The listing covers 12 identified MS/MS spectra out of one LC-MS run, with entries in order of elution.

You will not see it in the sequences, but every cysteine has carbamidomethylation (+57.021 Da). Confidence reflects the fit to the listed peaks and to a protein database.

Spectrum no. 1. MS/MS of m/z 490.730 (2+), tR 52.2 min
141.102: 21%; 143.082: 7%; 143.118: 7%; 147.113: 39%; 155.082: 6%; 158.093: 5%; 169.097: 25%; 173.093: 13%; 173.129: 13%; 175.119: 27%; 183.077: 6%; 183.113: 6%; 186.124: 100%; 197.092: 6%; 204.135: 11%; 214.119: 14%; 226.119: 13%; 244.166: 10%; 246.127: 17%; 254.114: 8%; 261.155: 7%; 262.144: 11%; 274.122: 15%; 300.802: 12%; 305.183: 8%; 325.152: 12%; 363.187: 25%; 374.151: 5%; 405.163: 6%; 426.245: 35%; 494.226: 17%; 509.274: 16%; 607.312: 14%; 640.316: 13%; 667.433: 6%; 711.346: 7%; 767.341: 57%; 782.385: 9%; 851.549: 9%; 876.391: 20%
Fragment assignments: 147.113: y1, 186.124: a2, 197.092: b2-NH3, 214.119: b2, 246.127: internal CL-CO, 262.144: y2, 274.122: internal CL, 363.187: y3, 374.151: b3, 405.163: internal CLM, 494.226: y4, 607.312: y5, 767.341: y6
Rank 1: NVCLMTDK
ID confidence: 0.99
Also possible: nothing close
PTMs: only the fixed ones; Theoretical neutral mass: 979.4467 Da; Source protein: Hydroxyacid-oxoacid transhydrogenase, mitochondrial (Adhfe1, Q4QQW3); Species: Rattus norvegicus

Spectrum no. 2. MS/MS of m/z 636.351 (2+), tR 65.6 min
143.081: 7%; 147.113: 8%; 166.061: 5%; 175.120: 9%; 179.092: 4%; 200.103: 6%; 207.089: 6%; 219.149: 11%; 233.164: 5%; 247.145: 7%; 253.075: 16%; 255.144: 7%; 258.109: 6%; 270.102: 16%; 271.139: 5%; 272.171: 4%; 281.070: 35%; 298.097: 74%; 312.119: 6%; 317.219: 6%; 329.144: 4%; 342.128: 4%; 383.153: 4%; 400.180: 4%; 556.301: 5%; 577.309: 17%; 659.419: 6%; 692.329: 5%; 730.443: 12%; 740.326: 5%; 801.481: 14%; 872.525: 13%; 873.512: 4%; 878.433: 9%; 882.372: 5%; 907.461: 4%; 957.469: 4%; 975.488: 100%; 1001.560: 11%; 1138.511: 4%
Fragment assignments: 143.081: b2, 147.113: y1, 271.139: b3, 317.219: y3, 383.153: b4-NH3, 400.180: b4, 556.301: y11-H2O²⁺, 730.443: y7, 801.481: y8, 872.525: y9, 1001.560: y10
Rank 1: AAQEAAATQLGLK
ID confidence: 0.99
Also possible: nothing close
PTMs: none; Theoretical neutral mass: 1270.6881 Da; Source protein: Amine oxidase (Ppox, D3ZVN7); Species: Rattus norvegicus

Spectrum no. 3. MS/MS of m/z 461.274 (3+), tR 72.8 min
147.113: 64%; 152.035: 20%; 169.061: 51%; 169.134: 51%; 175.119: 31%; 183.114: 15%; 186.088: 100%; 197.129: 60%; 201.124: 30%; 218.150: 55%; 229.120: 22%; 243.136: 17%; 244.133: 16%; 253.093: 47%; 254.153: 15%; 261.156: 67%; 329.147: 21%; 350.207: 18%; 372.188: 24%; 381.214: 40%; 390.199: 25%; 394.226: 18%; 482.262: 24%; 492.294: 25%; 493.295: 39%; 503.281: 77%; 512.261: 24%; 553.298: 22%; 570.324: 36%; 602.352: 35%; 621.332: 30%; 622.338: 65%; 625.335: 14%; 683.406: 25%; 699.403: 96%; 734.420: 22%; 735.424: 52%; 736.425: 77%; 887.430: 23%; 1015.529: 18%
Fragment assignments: 147.113: y1, 243.136: y4-H2O²⁺, 244.133: y2-NH3, 261.156: y2, 329.147: internal EAQ, 350.207: y6²⁺, 372.188: y3-H2O, 390.199: y3, 503.281: y4, 553.298: b5-NH3, 570.324: b5, 602.352: y5, 683.406: b6, 699.403: y6
Rank 1: LKEAQLPVIENK
ID confidence: 0.99
Also possible: nothing close
PTMs: none; Theoretical neutral mass: 1380.7977 Da; Source protein: Plasminogen (Plg, Q01177); Species: Rattus norvegicus

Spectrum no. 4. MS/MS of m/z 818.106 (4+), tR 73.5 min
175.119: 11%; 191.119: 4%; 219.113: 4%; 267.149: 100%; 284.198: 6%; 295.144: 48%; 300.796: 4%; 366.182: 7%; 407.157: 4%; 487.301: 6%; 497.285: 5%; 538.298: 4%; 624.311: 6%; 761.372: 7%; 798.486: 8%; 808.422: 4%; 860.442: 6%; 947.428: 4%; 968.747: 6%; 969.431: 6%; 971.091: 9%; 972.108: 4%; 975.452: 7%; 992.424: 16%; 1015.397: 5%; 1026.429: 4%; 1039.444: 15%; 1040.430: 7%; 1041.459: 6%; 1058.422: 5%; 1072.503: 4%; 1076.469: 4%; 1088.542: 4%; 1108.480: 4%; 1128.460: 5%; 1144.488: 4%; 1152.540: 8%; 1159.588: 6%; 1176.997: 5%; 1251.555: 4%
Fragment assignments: 175.119: y1, 191.119: internal FA-CO, 219.113: internal FA, 267.149: a2, 295.144: b2, 366.182: b3, 538.298: y4, 968.747: y24³⁺, 975.452: y8-CH4SO, 992.424: y25³⁺, 1026.429: y17-CH4SO²⁺, 1039.444: y8, 1041.459: y26³⁺, 1058.422: y17²⁺, 1144.488: b20²⁺
Rank 1: FFASSIQHHVSDCTEM(ox)SHLGCM(ox)HYTVR
ID confidence: 0.90
Also possible: nothing close
PTMs: oxidation on M16 and oxidation on M22; Theoretical neutral mass: 3268.3947 Da

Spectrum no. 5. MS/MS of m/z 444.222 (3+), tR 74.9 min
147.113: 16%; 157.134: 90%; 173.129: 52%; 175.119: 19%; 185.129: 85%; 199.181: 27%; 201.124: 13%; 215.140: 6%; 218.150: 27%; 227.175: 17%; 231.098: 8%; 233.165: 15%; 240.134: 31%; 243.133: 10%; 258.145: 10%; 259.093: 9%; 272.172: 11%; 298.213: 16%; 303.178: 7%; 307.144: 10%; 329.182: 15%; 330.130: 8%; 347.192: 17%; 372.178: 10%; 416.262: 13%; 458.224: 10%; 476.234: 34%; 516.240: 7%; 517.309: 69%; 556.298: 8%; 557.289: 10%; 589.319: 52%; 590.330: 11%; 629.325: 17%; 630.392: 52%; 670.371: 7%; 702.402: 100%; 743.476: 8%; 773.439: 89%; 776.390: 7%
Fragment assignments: 147.113: y1, 173.129: a2, 201.124: b2, 307.144: y2, 557.289: y4, 670.371: y5
Rank 1: TVEEAMLHICK
ID confidence: 0.90
Also possible: nothing close
PTMs: only the fixed ones; Theoretical neutral mass: 1329.6421 Da

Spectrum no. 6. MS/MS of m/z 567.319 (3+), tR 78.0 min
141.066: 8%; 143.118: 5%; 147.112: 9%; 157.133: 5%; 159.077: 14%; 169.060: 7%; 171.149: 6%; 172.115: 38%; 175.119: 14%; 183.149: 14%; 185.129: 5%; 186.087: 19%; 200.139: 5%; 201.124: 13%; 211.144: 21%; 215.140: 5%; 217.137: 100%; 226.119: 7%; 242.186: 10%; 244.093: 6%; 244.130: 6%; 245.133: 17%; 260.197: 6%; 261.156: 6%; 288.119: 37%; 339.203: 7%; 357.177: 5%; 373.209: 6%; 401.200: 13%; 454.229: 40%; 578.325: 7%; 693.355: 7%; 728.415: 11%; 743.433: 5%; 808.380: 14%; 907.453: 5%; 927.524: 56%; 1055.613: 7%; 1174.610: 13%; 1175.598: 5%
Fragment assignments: 147.112: y1, 217.137: a2, 242.186: y2-H2O, 245.133: b2, 260.197: y2, 288.119: internal TGE, 401.200: internal ITGE, 728.415: y14²⁺, 743.433: y7, 927.524: y9, 1055.613: y10
Rank 1: MITGEIKPSAGQVQLK
ID confidence: 0.90
Also possible: nothing close
PTMs: none; Theoretical neutral mass: 1698.9338 Da

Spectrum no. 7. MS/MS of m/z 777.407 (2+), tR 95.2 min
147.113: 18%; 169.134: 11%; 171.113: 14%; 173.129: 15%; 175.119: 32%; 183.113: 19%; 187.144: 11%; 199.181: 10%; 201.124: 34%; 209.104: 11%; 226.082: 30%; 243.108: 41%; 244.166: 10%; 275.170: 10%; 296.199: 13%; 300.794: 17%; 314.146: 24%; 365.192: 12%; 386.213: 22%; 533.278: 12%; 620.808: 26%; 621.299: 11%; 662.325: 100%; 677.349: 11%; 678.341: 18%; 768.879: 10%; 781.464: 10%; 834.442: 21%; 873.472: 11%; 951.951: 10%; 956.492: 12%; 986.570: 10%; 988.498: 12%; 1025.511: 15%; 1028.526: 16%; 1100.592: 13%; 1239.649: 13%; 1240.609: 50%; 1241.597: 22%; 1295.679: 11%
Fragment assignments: 173.129: a2, 175.119: y1, 183.113: b2-H2O, 201.124: b2, 296.199: b3-H2O, 386.213: y3, 533.278: y4, 620.808: y11²⁺, 677.349: y12²⁺, 834.442: y7, 1028.526: y9, 1240.609: y11
Rank 1: VTLPDGHSLTFPNR
ID confidence: 0.99
Also possible: nothing close
PTMs: none; Theoretical neutral mass: 1552.7998 Da; Source protein: Galectin-2 (Lgals2, Q9Z144); Species: Rattus norvegicus

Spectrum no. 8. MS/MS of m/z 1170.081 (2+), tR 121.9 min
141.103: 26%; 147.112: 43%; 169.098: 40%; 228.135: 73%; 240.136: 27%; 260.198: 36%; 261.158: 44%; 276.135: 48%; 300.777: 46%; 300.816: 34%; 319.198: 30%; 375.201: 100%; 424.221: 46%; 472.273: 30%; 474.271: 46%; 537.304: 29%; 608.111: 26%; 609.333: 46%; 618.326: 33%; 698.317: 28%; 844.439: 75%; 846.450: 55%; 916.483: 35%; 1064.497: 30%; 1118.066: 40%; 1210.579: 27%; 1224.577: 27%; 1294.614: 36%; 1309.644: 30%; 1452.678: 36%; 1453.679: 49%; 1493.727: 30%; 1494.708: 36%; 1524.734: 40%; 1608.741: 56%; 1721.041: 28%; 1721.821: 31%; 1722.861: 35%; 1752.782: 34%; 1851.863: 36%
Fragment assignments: 147.112: y1, 260.198: y2, 472.273: y4, 609.333: y5, 618.326: b6, 846.450: b8, 1294.614: y12, 1493.727: y14, 1608.741: y15, 1721.821: y16
Rank 1: AAFQSLLDAQADEAALDHPDLK
ID confidence: 0.90
Also possible: nothing close
PTMs: none; Theoretical neutral mass: 2338.1441 Da; Source protein: COMM domain-containing protein 3 (Commd3, Q6P9U3); Species: Rattus norvegicus

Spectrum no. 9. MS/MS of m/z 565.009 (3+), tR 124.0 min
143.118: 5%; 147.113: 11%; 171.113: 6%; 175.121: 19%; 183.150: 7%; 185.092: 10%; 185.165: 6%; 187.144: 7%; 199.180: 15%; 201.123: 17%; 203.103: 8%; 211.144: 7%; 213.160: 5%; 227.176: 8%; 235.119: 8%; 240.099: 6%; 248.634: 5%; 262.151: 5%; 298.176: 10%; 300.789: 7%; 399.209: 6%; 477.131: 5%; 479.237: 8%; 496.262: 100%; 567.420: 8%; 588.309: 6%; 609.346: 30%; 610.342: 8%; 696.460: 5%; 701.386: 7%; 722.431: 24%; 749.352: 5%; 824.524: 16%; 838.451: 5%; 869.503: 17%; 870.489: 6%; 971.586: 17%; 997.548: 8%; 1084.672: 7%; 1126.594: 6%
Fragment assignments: 175.121: y1, 185.165: internal VL-CO, 199.180: internal LL-CO, 211.144: b2-NH3, 213.160: internal VL, 227.176: internal LL, 235.119: internal PH, 248.634: y4²⁺, 262.151: y2, 399.209: y3, 479.237: y4-NH3, 496.262: y4, 567.420: b5, 609.346: y5, 696.460: b6, 722.431: y6, 824.524: b7, 869.503: y7, 971.586: b8, 997.548: y8, 1084.672: b9, 1126.594: y9
Rank 1: KVLLLEQFLLPHSR
ID confidence: 0.99
Also possible: nothing close
PTMs: none; Theoretical neutral mass: 1692.0087 Da; Source protein: Pipecolic acid and sarcosine oxidase (Pipox, F7EUG0); Species: Rattus norvegicus

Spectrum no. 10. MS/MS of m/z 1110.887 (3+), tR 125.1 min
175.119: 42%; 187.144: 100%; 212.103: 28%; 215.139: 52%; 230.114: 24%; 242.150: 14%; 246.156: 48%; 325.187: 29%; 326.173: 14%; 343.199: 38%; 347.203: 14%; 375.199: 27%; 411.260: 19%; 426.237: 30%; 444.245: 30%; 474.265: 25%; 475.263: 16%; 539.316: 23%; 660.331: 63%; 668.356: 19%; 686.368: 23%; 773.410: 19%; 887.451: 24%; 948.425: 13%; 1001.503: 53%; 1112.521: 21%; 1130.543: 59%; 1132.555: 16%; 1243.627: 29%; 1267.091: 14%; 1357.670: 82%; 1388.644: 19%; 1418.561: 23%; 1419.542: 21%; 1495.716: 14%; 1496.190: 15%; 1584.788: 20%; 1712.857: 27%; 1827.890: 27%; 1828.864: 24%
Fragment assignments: 175.119: y1, 187.144: a2, 212.103: internal QT-H2O, 215.139: b2, 230.114: internal QT, 242.150: internal LQ, 246.156: y2, 325.187: b3-H2O, 326.173: b3-NH3, 343.199: b3, 375.199: y3, 426.237: b4-H2O, 444.245: b4, 474.265: y4, 539.316: b5-H2O, 660.331: y6, 668.356: b6-H2O, 686.368: b6, 773.410: y7, 887.451: y8, 1001.503: y9, 1130.543: y10, 1243.627: y11, 1357.670: y12, 1584.788: y14, 1712.857: y15
Rank 1: TLQTLEIDLDSM(ox)KNQNINLENNLGEVEAR
ID confidence: 0.99
Also possible: nothing close
PTMs: oxidation on M12; Theoretical neutral mass: 3329.6409 Da; Source protein: Keratin, type I cytoskeletal 18 (Krt18, Q5BJY9); Species: Rattus norvegicus

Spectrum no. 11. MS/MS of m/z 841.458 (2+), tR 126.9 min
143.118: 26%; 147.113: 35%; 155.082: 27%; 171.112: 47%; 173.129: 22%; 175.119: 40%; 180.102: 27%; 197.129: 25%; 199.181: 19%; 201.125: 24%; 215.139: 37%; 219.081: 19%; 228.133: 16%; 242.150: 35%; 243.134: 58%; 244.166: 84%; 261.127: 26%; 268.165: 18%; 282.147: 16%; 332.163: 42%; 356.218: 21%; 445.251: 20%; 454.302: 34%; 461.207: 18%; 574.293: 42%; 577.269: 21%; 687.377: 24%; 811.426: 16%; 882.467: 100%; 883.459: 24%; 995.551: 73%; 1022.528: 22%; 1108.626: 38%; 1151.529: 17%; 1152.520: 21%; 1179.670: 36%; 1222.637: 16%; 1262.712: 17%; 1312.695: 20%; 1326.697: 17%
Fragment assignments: 147.113: y1, 215.139: a2, 219.081: internal M(ox)A, 243.134: b2, 244.166: y2, 261.127: internal IM(ox), 332.163: internal IM(ox)A, 356.218: b3, 445.251: internal IM(ox)AL, 454.302: y4, 461.207: internal EIM(ox)A, 574.293: b5, 687.377: b6, 811.426: y7, 882.467: y8, 995.551: y9, 1108.626: y10, 1179.670: y11, 1262.712: y12-CH4SO, 1326.697: y12
Rank 1: IEIM(ox)ALIANENPLPK
ID confidence: 0.90
Also possible: nothing close
PTMs: oxidation on M4; Theoretical neutral mass: 1680.9120 Da

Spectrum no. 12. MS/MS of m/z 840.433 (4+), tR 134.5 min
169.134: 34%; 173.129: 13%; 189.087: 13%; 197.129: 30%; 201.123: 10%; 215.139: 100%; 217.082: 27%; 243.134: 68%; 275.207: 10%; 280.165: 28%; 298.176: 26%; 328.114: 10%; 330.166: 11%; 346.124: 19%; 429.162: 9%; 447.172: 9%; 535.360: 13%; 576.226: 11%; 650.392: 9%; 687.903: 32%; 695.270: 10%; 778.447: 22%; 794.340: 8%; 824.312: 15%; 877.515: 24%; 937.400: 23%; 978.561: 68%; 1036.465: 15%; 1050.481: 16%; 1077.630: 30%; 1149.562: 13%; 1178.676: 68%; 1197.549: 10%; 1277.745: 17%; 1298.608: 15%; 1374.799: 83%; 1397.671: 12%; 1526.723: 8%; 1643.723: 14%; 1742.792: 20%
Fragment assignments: 169.134: internal VP-CO, 173.129: internal VT-CO, 189.087: internal ES-CO, 197.129: internal VP, 201.123: internal VT, 215.139: a2, 217.082: internal ES, 243.134: b2, 275.207: y2, 280.165: internal PVT-H2O, 298.176: internal PVT, 328.114: internal ESE-H2O, 330.166: b3, 346.124: internal ESE, 447.172: internal SEET, 535.360: y4, 650.392: y5, 687.903: y12²⁺, 778.447: y6, 877.515: y7, 978.561: y8, 1077.630: y9, 1178.676: y10, 1277.745: y11, 1374.799: y12
Rank 1: LESEETFILEAHDAQGDVPVTVTVQDFLKK
ID confidence: 0.90
Also possible: nothing close
PTMs: none; Theoretical neutral mass: 3357.6980 Da; Source protein: Complement C3 (C3, P01026); Species: Rattus norvegicus

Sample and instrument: Sample species: Rattus norvegicus. Sample conditions: strain: Sprague-Dawley; material: liver; treatment: disulfiram; dose: 100 mg/kg body weight; medium: standard diet; time: 12 weeks. Cleaved with trypsin. Peptides were fragmented with HCD and the spectra were recorded on Q Exactive.